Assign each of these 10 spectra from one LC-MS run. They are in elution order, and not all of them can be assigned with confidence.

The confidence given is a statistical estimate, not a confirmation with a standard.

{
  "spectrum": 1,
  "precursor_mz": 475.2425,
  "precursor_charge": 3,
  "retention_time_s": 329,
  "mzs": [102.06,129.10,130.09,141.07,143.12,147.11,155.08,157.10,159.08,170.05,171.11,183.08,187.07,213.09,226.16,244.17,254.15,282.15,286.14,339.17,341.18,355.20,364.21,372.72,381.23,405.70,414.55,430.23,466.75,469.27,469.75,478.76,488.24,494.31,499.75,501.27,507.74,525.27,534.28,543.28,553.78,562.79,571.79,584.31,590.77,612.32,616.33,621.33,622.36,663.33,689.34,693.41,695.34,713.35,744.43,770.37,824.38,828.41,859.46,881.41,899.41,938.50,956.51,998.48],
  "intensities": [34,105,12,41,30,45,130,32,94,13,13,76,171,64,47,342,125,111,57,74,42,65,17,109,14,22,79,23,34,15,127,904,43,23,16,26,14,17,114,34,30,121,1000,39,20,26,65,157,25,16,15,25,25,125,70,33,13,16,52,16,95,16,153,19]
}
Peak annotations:
ion	m/z
y9²⁺	571.79
y10²⁺	621.33
a2	155.08
a3	254.15
y9-H2O²⁺	562.79
y8-H2O²⁺	534.28
b3	282.15
y10³⁺	414.55
b2	183.08
b4	339.17
GID internal	286.14
y8²⁺	543.28
imm(E)	102.06
y10-H2O²⁺	612.32
Match: (pyro)-QAVGIDYSRFER (favoured)
Precursor neutral mass: 1422.706 Da

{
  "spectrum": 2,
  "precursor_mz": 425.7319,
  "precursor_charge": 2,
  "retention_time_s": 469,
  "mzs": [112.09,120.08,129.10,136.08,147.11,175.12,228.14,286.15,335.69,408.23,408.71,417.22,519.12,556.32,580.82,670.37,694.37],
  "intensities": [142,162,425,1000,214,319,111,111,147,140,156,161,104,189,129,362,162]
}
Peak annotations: none made
Match: unidentified
Precursor neutral mass: 849.449 Da

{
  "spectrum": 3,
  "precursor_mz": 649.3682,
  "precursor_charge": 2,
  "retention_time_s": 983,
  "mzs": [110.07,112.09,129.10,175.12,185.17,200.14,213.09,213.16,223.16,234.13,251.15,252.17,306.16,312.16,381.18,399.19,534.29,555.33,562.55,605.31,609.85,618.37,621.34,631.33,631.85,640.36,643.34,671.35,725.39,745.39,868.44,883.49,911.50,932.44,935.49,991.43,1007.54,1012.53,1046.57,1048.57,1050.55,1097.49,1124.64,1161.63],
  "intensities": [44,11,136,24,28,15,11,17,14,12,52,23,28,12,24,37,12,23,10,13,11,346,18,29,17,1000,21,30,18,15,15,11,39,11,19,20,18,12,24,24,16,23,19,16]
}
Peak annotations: none made
Match: none found
Precursor neutral mass: 1296.722 Da

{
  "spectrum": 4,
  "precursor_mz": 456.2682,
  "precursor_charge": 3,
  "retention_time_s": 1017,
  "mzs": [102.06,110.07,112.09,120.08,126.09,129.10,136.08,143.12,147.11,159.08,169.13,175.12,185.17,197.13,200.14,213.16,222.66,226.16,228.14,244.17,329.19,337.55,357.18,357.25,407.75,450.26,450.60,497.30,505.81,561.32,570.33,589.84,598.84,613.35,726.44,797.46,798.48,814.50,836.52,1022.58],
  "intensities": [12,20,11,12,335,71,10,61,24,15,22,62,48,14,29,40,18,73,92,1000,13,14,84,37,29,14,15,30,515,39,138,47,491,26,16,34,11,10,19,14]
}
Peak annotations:
ion	m/z
y9²⁺	505.81
y11²⁺	598.84
imm(K(ac)-NH3)	126.09
y10²⁺	570.33
b2	228.14
b3	357.18
y1	175.12
a1	143.12
y11-H2O²⁺	589.84
y10-H2O²⁺	561.32
y7-NH3	797.46
y9-NH3²⁺	497.30
a2	200.14
y7²⁺	407.75
y5-NH3	613.35
PV-CO internal	169.13
y6-NH3	726.44
p-H2O³⁺ iso1	450.60
p-H2O³⁺	450.26
PV internal	197.13
y9³⁺	337.55
imm(E)	102.06
imm(R-NH3)	112.09
y7	814.50
Match: K(ac)GEPVAIGRLER (probable)
Precursor neutral mass: 1365.783 Da

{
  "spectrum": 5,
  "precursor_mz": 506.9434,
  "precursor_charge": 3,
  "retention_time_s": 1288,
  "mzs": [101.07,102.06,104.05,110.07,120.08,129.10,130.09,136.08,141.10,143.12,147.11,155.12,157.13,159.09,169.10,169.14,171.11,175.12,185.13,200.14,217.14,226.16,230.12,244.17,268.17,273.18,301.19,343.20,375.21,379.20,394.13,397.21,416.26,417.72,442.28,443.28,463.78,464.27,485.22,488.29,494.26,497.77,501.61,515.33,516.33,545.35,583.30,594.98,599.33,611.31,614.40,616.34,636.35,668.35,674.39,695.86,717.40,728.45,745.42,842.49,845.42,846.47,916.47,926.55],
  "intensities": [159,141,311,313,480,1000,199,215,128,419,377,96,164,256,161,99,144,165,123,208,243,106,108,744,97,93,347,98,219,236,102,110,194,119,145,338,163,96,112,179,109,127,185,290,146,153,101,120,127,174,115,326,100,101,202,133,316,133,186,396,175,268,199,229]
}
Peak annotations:
ion	m/z
y1-H2O	129.10
y1	147.11
imm(W)	159.09
a3	379.20
y8	926.55
imm(Y)	136.08
y1-NH3	130.09
y8²⁺	463.78
y4	545.35
imm(E)	102.06
y11²⁺	695.86
y4²⁺	273.18
Match: KYDWPGNIRELK (favoured)
Precursor neutral mass: 1517.808 Da
Probably co-isolated: GLGGNVVAGLR, charge 2, m/z 506.80; its peaks: b2 171.11, y1 175.12, y4 416.26, y5 515.33, y6 614.40, y7 728.45, y9 842.49

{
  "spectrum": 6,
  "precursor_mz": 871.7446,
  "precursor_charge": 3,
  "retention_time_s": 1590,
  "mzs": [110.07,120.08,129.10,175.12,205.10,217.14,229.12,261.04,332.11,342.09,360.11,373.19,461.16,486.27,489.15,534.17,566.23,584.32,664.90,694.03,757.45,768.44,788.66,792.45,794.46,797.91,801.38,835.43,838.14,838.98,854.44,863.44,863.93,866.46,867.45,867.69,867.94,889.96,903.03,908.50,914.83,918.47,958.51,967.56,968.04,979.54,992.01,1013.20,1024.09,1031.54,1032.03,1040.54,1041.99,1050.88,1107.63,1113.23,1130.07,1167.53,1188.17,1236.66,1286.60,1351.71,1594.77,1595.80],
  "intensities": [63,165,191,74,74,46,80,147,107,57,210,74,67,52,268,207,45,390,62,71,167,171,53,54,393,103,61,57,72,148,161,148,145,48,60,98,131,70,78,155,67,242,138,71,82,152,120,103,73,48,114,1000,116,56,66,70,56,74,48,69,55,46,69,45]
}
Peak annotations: none made
Match: not identified
Precursor neutral mass: 2612.212 Da

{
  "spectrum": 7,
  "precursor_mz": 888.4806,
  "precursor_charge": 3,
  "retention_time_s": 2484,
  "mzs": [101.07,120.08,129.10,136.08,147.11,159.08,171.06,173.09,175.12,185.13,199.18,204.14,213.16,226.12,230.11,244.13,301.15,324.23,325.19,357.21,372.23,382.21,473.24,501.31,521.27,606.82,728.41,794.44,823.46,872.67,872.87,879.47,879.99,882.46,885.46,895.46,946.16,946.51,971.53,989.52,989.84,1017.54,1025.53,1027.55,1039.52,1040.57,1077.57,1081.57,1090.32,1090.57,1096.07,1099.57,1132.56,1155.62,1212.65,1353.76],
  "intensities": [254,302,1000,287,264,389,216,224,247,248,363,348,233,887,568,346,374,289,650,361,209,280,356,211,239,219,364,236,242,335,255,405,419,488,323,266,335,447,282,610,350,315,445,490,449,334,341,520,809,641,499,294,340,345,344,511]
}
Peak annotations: none made
Match: unknown
Precursor neutral mass: 2662.420 Da

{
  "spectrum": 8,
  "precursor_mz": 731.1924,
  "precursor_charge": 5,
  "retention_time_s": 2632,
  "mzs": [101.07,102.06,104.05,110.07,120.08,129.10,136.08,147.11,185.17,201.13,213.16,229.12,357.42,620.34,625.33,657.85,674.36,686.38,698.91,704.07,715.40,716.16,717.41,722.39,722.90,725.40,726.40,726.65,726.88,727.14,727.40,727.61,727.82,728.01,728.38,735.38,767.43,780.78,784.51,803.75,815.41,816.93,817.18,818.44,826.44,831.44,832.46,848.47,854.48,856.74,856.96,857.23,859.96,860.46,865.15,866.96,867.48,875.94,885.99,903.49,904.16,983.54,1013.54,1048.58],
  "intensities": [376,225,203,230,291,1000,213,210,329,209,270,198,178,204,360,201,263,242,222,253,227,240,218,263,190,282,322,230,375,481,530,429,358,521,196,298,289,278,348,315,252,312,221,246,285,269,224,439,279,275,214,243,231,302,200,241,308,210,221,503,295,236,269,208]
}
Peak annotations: none made
Match: no confident match
Precursor neutral mass: 3650.926 Da

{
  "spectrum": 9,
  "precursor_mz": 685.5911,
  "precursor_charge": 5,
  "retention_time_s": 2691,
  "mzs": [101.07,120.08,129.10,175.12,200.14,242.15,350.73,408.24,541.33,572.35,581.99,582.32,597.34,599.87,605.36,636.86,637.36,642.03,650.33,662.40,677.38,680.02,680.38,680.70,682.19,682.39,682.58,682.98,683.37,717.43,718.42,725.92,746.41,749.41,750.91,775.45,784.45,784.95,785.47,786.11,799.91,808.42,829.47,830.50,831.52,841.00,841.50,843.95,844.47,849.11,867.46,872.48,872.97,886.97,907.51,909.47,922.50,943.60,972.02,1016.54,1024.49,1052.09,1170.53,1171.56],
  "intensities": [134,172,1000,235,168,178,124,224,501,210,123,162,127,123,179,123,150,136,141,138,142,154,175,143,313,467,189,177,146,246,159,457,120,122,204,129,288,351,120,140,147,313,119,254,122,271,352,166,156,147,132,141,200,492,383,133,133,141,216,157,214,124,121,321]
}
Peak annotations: none made
Match: unidentified
Precursor neutral mass: 3422.919 Da

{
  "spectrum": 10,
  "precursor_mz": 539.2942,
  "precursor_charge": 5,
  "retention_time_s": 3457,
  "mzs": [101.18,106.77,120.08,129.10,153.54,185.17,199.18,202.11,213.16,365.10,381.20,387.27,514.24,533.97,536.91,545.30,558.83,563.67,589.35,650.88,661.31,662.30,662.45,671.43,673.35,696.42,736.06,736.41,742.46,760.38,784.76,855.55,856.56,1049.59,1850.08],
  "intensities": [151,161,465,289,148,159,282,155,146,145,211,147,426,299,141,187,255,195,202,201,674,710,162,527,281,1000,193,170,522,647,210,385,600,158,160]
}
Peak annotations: none made
Match: none found
Precursor neutral mass: 2691.435 Da
Part of the spectrum fits: RGDGQFVLAGNIIVR, charge 3, m/z 538.98; its peaks: y3 387.27, b5 514.24, b6 661.31, y7 742.46, b7 760.38

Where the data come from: Organism of origin: Acididesulfobacillus acetoxydans. Cells sonicated, proteins reduced, alkylated, captured by protein aggregation capture, trypsin digested, C8 cleanup; nanoLC EASY-nLC1000 C18 50 min gradient, Orbitrap Exploris 480 DDA, MaxQuant LFQ. Conditions of this sample: strain: DSM 29876; material: cells; medium: anoxic basal medium with glycerol and yeast extract; time: mid-exponential phase; treatment: sulfate as electron acceptor (20 mM sulfate). Digest: trypsin. Mass spectrometer Orbitrap Exploris 480, fragmentation HCD.